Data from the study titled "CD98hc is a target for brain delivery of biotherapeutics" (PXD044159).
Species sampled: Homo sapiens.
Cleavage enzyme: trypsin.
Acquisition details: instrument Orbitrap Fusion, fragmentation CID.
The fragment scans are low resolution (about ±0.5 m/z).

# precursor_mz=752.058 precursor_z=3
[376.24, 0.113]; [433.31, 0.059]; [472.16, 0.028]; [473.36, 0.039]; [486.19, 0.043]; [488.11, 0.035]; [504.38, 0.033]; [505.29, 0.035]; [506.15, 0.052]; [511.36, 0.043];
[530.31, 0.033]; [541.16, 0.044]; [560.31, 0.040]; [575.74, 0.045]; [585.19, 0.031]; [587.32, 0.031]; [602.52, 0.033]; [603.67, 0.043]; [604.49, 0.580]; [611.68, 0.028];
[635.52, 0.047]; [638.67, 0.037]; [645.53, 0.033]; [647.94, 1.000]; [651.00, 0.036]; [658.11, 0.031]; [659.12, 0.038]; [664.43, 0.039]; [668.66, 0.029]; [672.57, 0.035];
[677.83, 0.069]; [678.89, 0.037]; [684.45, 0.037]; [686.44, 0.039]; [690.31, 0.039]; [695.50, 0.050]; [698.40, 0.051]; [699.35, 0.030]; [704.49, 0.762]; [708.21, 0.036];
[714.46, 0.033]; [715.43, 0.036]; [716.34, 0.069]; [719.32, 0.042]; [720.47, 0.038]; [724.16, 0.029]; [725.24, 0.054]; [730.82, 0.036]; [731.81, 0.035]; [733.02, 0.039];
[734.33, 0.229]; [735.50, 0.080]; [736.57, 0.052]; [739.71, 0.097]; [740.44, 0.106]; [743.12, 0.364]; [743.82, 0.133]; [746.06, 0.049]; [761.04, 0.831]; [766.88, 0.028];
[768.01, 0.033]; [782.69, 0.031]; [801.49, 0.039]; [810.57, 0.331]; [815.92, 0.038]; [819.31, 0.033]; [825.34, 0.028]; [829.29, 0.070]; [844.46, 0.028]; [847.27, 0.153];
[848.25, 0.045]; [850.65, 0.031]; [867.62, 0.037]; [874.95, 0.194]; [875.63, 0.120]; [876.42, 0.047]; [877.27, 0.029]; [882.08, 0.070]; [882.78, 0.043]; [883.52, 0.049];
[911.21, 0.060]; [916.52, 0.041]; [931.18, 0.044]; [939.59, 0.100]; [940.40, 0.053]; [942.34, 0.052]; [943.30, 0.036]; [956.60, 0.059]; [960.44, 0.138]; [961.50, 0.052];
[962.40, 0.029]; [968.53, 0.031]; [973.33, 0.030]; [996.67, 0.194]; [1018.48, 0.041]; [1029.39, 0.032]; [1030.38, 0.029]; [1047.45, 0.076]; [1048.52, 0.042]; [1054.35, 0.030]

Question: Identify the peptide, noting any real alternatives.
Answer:
1) FDGGEEVLISGEFNDLRK[TMT6plex] - almost certain

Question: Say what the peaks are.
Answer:
m/z 376.24: y1
m/z 506.15: b5
m/z 604.49: y8^2
m/z 645.53: y3
m/z 647.94: y9^2
m/z 704.49: y10^2
m/z 734.33: b7
m/z 735.50: b7 M+1
m/z 761.04: y11^2
m/z 810.57: y12^2
m/z 847.27: b8
m/z 848.25: b8 M+1
m/z 874.95: y13^2
m/z 939.59: y14^2
m/z 960.44: b9
m/z 961.50: b9 M+1
m/z 996.67: y16^2
m/z 1047.45: b10
m/z 1048.52: b10 M+1

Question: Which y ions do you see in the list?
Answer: y1, y3, y8, y9, y10, y11, y12, y13, y14 and y16.

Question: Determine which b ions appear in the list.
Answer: b5, b7, b8, b9 and b10.